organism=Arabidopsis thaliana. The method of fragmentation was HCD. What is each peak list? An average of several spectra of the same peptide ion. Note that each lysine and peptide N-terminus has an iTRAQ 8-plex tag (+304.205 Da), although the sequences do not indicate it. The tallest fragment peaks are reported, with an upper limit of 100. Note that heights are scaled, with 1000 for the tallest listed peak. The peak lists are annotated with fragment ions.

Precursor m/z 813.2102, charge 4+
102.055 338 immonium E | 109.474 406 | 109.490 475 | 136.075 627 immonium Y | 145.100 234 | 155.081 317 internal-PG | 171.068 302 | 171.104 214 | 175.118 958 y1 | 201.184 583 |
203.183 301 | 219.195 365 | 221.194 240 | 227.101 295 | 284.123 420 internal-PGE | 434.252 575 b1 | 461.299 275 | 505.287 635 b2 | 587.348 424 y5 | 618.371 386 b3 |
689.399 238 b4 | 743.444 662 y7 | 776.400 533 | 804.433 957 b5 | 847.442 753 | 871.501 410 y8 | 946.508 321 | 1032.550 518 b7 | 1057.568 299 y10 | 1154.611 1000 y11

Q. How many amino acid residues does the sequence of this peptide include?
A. Number of residues: 24.

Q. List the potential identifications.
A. EALADLDYKLEIIPGEQGVIEVAR
Confidence in the match: almost certain
Other possibilities: none

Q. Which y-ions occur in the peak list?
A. y1, y5, y7, y8, y10 and y11.

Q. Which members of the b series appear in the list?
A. b1, b2, b3, b4, b5 and b7.

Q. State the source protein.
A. 1-deoxy-D-xylulose 5-phosphate reductoisomerase, chloroplastic (DXR, Q9XFS9), residues 146 to 169.

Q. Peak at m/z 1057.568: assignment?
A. The peak at m/z 1057.568 is assigned to y10, which represents the last 10 residues (GEQGVIEVAR), charge 1+.